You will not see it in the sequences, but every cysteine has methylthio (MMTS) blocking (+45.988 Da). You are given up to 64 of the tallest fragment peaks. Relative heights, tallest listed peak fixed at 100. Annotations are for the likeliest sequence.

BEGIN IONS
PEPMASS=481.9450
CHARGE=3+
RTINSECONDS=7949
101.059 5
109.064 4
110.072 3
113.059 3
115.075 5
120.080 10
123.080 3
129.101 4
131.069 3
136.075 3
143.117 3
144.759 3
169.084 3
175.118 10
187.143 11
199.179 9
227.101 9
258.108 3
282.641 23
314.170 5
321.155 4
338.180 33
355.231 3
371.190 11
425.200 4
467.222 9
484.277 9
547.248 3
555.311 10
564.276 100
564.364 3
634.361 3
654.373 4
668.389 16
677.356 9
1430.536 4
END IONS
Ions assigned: {"175.118": "y1", "338.180": "y2", "467.222": "y3", "564.276": "y4", "282.641": "y4^2+", "677.356": "y5", "355.231": "b3", "484.277": "b4", "668.389": "b6", "321.155": "y2-17", "547.248": "y4-17", "199.179": "a2", "227.101": "int. PE", "258.108": "int. QE", "314.170": "int. ELA", "371.190": "int. LQE", "136.075": "imm(Y)"}
Assignment: LLQELAVIPEYR
Confidence in the match: 0.99
Alternative assignments: none
Modified residues: none | Calculated monoisotopic mass: 1442.8133 Da | Mass error: -0.1 ppm | Bond coverage: 8 of 11 | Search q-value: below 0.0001 | From protein: V-type proton ATPase subunit H (VMA13, P41807) | Location: 189-200 | Organism: Saccharomyces cerevisiae | Stretches of unproven order: L1-Q3, L5-A6

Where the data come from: Source organism: Saccharomyces cerevisiae. Sample details: material: whole cell lysate, affinity pulldown eluate; medium: YPD; time: mid-exponential phase. Protein digestion was performed with trypsin. Instrument of acquisition: Q Exactive.